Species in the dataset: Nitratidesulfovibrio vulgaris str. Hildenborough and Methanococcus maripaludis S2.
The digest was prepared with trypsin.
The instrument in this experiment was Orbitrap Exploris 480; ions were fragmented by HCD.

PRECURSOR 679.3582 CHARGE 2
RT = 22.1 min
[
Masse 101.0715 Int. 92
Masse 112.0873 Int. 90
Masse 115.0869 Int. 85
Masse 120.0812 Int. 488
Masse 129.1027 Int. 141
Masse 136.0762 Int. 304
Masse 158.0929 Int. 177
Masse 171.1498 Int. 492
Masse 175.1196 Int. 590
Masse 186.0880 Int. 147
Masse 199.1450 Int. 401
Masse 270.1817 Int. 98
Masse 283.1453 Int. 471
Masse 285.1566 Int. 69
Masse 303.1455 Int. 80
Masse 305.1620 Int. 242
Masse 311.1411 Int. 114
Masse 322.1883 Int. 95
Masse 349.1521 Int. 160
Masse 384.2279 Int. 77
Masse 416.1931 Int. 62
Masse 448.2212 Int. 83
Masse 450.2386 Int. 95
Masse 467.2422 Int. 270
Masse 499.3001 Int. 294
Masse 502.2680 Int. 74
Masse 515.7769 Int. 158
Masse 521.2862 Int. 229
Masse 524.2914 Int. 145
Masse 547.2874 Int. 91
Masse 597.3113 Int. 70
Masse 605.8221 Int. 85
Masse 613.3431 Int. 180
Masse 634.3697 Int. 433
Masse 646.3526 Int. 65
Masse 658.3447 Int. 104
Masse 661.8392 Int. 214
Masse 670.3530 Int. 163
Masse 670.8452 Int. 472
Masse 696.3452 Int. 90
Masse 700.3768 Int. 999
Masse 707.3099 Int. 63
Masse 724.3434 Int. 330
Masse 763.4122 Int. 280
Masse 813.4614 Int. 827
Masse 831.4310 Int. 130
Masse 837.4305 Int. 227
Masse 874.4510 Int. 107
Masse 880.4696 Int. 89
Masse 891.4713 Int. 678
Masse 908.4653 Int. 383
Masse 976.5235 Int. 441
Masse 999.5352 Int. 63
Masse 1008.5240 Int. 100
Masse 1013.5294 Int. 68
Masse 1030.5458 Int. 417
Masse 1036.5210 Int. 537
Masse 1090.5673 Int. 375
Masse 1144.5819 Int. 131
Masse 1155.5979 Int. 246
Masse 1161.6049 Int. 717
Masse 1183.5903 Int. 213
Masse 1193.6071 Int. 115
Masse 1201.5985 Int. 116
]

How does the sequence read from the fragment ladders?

In neutral form, the 2+ precursor at m/z 679.3582 has a mass of 1356.702 Da.

Reading the y ions from the C-terminus, with water plus a proton (19.018) as the start:
y1 175.1196: +156.1018 = R
y2 322.1883: +147.0687 = F
y4 521.2862: +199.0979 = a gap that could be A + Q
y5 634.3697: +113.0835 = L/I
y6 763.4122: +129.0425 = E
y7 891.4713: +128.0591 = Q
From the end of the y ladder to the whole peptide (MH+): 466.24 = residues left unassigned

Reading the b ions from the N-terminus, with a proton (1.007) as the start:
b2 311.1411: +310.1338 = a gap that could be F + Y
b3 467.2422: +156.1011 = R
b5 724.3434: +257.1012 = a gap that could be A + W, or E + Q
b6 837.4305: +113.0871 = L/I
b7 908.4653: +71.0348 = A
b8 1036.5210: +128.0557 = Q
b9 1183.5903: +147.0693 = F
Subtract the last b ion from the whole peptide (MH+, less water): 156.11 = R

Sequence with mass gaps: [310.1338]RQELAQFR. Read L as L or I.

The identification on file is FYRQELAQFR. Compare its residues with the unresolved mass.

310.1338 = FY (calculated 310.132)
Peptide mass: 1356.694 Da (calculated).

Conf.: 0.99
Assigned peaks: immonium Q 101.07 | immonium R-NH3 112.09 | immonium F 120.08 | immonium Y 136.08 | y1-NH3 158.09 | y1 175.12 | a2 283.15 | y2-NH3 305.16 | b2 311.14 | y2 322.19 | b3 467.24 | y8-NH3^2+ 515.78 | y4 521.29 | y8^2+ 524.29 | y9-NH3^2+ 597.31 | y9^2+ 605.82 | y5 634.37 | precursor-H2O^2+ 670.35 | precursor-NH3^2+ 670.85 | a5 696.35 | b5 724.34 | y6 763.41 | b6 837.43 | y7-NH3 874.45 | a7 880.47 | y7 891.47 | b7 908.47 | a8 1008.52 | y8-NH3 1030.55 | b8 1036.52 | a9 1155.60 | b9 1183.59 | y9-NH3 1193.61